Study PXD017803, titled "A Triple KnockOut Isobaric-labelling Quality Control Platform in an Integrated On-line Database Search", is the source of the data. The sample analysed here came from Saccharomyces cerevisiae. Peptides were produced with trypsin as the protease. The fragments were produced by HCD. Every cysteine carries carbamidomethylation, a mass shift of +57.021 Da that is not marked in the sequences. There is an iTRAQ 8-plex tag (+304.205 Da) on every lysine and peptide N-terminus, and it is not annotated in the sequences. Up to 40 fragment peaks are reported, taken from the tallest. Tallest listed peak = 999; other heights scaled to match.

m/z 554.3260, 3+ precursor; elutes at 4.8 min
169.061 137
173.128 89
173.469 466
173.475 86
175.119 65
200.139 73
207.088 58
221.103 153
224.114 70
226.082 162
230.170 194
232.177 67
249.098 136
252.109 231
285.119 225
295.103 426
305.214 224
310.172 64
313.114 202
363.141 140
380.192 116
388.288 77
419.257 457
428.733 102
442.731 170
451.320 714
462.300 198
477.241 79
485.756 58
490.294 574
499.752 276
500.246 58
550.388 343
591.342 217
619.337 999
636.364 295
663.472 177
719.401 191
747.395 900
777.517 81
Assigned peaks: 451.320 [y1 +K] | 550.388 [y2 +V] | 663.472 [y3 +L] | 777.517 [y4 +N] | 419.257 [b1 +N] | 490.294 [b2 +A] | 619.337 [b3 +E] | 747.395 [b4 +Q] | 442.731 [b5++ +H] | 499.752 [b6++ +N] | 462.300 [a2] | 591.342 [a3] | 719.401 [a4] | 224.114 [int. HN-CO] | 252.109 [int. HN] | 305.214 [intact tag] | 500.246 [b6++ isotope]
Ranking: {"NAEQHNLVK": "very strong, 99%"}
Mods: only the fixed ones
Calculated mass: 1659.9518 Da
Precursor mass error: +2.6 ppm
Matched intensity: 63%
Cleavages seen: 8 of 8
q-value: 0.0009
Protein match: Small ribosomal subunit protein uS10 (RPS20, P38701)
Measured neutral mass: 1659.956 Da
Residues whose order the peaks leave open: none